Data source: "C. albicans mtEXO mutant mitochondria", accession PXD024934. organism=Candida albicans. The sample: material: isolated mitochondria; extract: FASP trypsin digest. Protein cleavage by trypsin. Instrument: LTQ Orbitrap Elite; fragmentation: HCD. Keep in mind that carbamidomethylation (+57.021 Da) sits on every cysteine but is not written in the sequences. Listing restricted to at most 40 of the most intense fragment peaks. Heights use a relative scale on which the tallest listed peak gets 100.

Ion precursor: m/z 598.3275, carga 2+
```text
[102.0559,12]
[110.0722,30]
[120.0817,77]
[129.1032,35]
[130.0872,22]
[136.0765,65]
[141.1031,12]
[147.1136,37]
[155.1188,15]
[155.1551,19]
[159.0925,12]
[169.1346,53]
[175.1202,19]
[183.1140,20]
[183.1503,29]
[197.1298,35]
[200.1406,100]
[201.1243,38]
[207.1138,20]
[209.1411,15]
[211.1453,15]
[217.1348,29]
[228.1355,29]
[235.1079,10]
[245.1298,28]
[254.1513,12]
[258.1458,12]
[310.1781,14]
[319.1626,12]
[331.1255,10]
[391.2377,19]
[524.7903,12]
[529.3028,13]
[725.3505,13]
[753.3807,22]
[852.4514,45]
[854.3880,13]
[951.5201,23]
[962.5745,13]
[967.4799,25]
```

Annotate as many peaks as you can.
y(1) (147.1136) | y(2) (310.1781) | y(6) (753.3807) | y(7) (852.4514) | y(8) (951.5201) | y(9)^2+ (524.7903) | b(2) (245.1298) | y(1)-H2O (129.1032) | y(1)-NH3 (130.0872) | a(2) (217.1348) | int. SEN (331.1255) | immonium E (102.0559) | immonium F (120.0817) | immonium Y (136.0765)

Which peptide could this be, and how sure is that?
FPVVSENLYK (secure, 99%)

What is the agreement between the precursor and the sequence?
The calculated m/z equals 598.3215; accordingly, the error equals +10.0 ppm.

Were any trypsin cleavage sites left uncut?
The peptide contains none.

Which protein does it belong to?
isoleucine--tRNA ligase (CAALFM_CR03400WA, A0A1D8PSG5), residues 231 to 240.